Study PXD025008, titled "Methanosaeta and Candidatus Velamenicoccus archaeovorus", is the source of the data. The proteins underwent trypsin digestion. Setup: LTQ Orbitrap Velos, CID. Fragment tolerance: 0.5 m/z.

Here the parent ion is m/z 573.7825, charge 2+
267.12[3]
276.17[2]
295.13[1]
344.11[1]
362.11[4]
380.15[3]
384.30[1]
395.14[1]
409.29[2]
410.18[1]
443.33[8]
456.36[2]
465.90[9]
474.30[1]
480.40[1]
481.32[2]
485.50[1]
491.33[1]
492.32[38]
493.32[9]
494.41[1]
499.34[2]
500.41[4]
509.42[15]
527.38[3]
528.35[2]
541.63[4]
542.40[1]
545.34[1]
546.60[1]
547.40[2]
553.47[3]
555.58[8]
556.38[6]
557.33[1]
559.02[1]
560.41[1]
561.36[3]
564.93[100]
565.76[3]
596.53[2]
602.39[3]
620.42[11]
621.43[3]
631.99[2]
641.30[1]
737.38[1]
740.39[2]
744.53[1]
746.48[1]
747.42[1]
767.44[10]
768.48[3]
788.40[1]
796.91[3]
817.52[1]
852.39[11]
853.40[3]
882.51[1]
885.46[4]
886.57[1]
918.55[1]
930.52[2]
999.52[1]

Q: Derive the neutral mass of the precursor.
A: Using (m/z − 1.00728) × 2, the mass is 1145.550 Da.

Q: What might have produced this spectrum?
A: ESYFKPYGR
P(correct): 0.99

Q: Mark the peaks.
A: b_3-H2O at 362.11, b_3 at 380.15, y_7^2 at 465.90, y_4 at 492.32, y_4 13C at 493.32, a_4 at 499.34, y_8^2 at 509.42, b_4 at 527.38, parent-H2O^2 at 564.93, y_5-H2O at 602.39, y_5 at 620.42, y_5 13C at 621.43, y_6 at 767.44, y_6 13C at 768.48

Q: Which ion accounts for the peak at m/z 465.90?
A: The ion y_7^2 accounts for m/z 465.90: the last 7 residues (YFKPYGR), charge 2+.

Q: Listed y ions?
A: y4, y5, y6, y7 and y8.